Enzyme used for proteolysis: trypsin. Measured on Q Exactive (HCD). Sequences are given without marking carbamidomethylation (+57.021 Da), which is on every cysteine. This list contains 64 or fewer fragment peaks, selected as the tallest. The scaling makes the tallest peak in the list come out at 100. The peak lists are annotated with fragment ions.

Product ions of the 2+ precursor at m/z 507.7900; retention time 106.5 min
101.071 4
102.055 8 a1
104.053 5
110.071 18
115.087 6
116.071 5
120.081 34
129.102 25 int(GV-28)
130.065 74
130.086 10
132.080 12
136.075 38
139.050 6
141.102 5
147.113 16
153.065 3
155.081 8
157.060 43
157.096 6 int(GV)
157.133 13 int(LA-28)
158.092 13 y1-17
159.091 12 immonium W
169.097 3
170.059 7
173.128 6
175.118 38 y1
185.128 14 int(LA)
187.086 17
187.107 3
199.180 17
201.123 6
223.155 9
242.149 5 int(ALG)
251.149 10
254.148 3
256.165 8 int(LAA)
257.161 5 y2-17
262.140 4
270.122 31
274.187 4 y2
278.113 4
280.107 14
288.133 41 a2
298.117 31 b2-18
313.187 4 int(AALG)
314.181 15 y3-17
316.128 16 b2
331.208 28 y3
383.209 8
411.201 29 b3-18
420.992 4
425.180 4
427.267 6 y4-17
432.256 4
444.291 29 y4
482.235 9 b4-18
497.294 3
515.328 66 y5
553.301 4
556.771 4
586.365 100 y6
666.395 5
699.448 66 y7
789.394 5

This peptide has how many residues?
9 residues in total.

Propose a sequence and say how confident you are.
EWLAALGVR 99%

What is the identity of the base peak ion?
The peak at m/z 586.365 is y6: the last 6 residues (AALGVR), charge 1+.

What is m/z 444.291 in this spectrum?
m/z 444.291, ion y4, the last 4 residues (LGVR), charge 1+.

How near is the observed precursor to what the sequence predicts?
The calculated value is m/z 507.7902, and the resulting error is -0.4 ppm.